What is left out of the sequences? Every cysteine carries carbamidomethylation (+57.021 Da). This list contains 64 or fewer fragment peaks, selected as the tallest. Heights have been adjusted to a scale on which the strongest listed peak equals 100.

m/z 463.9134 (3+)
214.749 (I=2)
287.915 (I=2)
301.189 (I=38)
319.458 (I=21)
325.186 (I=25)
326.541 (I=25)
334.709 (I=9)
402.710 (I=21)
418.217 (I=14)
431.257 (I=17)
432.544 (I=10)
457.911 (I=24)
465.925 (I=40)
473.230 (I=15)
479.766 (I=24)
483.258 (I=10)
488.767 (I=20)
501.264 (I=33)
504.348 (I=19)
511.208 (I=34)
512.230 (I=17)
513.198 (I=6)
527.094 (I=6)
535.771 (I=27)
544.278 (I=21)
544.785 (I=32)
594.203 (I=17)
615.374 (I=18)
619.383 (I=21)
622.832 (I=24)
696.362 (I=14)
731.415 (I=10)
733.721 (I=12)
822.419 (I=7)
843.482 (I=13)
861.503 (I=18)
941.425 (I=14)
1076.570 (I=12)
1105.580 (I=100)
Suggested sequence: QGVEDLEDKKTK, 90%
Theoretical neutral mass: 1388.7147 Da
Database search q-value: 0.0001
Measured neutral mass: 1388.718 Da
Order taken from the database: Q1-V3, L6-E7, K9-K12
Interpreted peaks: 301.189 is y5-H2O^2 | 431.257 is y7^2 | 457.911 is parent-H2O^3 | 479.766 is y8-H2O^2 | 488.767 is y8^2 | 501.264 is EDKK internal | 504.348 is y4 | 511.208 is b5-H2O | 544.278 is y9-H2O^2 | 544.785 is y9-NH3^2 | 619.383 is y5 | 622.832 is y11-NH3^2 | 843.482 is y7-H2O | 861.503 is y7 | 1105.580 is y9

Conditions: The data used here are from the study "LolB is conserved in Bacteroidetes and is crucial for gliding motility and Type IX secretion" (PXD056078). The sample is from Flavobacterium johnsoniae. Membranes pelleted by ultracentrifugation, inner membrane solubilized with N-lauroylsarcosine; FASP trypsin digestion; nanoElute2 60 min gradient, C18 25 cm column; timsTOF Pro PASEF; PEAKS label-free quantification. Proteolysis was carried out with trypsin. The measurements were made on timsTOF Pro.